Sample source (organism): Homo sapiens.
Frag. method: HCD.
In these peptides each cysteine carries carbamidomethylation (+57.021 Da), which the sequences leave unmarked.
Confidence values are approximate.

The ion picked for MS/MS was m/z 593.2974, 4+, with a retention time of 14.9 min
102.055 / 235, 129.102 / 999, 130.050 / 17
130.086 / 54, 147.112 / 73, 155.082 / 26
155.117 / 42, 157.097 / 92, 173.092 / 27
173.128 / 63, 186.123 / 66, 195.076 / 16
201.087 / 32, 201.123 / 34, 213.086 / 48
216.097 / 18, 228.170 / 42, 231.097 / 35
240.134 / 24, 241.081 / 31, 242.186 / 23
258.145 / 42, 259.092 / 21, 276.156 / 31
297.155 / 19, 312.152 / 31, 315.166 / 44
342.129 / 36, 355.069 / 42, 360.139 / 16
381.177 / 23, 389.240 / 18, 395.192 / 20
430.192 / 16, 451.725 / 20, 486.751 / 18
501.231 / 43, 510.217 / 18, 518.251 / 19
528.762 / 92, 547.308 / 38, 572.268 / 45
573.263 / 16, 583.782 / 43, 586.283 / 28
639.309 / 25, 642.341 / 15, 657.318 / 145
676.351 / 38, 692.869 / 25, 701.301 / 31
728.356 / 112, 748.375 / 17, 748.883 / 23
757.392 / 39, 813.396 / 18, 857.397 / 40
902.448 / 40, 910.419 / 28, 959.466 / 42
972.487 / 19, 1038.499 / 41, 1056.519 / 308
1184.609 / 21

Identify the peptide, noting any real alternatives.
GVGKEDAAEETVKPGPEEGTLEK
Est. probability: 0.99

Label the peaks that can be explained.
imm E 102.055, a2 129.102, y1-NH3 130.086, y1 147.112, internal PG 155.082, b2 157.097, internal AE-CO 173.092, internal TV-CO 173.128, a3 186.123, internal AE 201.087, internal TV 201.123, internal ET-H2O 213.086, internal VK 228.170, internal ET 231.097, internal EE-H2O 241.081, y2-H2O 258.145, internal EE 259.092, y2 276.156, internal GKE-H2O 297.155, internal GKE 315.166, internal EET-H2O 342.129, internal EET 360.139, internal PGPE 381.177, y3 389.240, internal GKED 430.192, y8^2 451.725, internal PGPEE 510.217, y10^2 528.762, y5 547.308, b6 586.283, b7-H2O 639.309, y12^2 642.341, b7 657.318, y6 676.351, y13^2 692.869, b8 728.356, y14-NH3^2 748.883, y14^2 757.392, y15-NH3^2 813.396, b9 857.397, y8 902.448, y9 959.466, y10-H2O 1038.499, y10 1056.519, y11 1184.609

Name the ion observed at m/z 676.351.
What appears at m/z 676.351 is y6, namely the last 6 residues (EGTLEK), charge 1+.